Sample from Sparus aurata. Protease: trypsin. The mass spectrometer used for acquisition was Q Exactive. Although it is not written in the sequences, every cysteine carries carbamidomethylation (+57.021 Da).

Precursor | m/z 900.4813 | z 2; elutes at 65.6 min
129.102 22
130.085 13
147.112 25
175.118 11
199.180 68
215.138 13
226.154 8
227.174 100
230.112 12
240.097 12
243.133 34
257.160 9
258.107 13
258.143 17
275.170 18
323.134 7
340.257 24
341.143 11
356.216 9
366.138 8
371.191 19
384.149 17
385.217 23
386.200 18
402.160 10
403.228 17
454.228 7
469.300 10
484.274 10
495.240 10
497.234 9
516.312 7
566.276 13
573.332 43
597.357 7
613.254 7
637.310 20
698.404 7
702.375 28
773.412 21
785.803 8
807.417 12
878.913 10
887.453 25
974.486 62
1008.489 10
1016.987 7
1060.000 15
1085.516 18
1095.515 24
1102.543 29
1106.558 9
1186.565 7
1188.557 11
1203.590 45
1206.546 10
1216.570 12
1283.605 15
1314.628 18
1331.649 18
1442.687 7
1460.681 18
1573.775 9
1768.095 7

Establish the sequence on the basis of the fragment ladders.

Since the precursor at m/z 900.4813 has charge 2+, its neutral mass is 1798.948 Da.

Series: y; read from: C-terminus; start: water plus a proton (19.018):
y1 147.112: +128.094 = K
y2 275.170: +128.058 = Q
y3 403.228: +128.058 = Q
y4 516.312: +113.084 = L/I
y5 573.332: +57.020 = G
y6 702.375: +129.043 = E
y7 773.412: +71.037 = A
y8 887.453: +114.041 = N
y9 974.486: +87.033 = S
y10 1102.543: +128.057 = Q
y11 1203.590: +101.047 = T
y12 1331.649: +128.059 = Q
y13 1460.681: +129.032 = E
y14 1573.775: +113.094 = L/I
Spacing between the final y ion and MH+: 226.18 = a gap consistent with L/I + L/I

Take a proton (1.007) as the start and read the b series from the N-terminus:
b2 227.174: +226.167 = a gap consistent with L/I + L/I
b3 340.257: +113.083 = L/I
b4 469.300: +129.043 = E
b5 597.357: +128.057 = Q
b6 698.404: +101.047 = T

Reading, N- to C-terminus: (226.167 Da)LEQTQSNAEGLQQK (unresolved stretches are given as masses). Leu and Ile weigh the same, so both are written L.

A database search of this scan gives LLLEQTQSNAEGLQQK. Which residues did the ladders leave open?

The gap of 226.167 is LL, calculated 226.168.
Whole peptide: calculated 1798.942 Da, measured 1798.948.

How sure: high, 99%
Fragment annotation: {"147.11": "y1", "275.17": "y2", "403.23": "y3", "516.31": "y4", "573.33": "y5", "702.38": "y6", "773.41": "y7", "887.45": "y8", "974.49": "y9", "1102.54": "y10", "1203.59": "y11", "1331.65": "y12", "1460.68": "y13", "1573.78": "y14", "227.17": "b2", "340.26": "b3", "469.30": "b4", "597.36": "b5", "698.40": "b6", "129.10": "y1-H2O", "130.09": "y1-NH3", "257.16": "y2-H2O", "258.14": "y2-NH3", "385.22": "y3-H2O", "386.20": "y3-NH3", "1085.52": "y10-NH3", "1186.57": "y11-NH3", "1314.63": "y12-NH3", "1442.69": "y13-H2O", "199.18": "a2", "215.14": "int(LE-CO)", "230.11": "int(QT)", "240.10": "int(EQ-H2O)", "243.13": "int(LE)", "258.11": "int(EQ)", "356.22": "int(LLE)", "371.19": "int(LEQ)", "402.16": "int(SNAE)", "484.27": "int(LLEQ)"}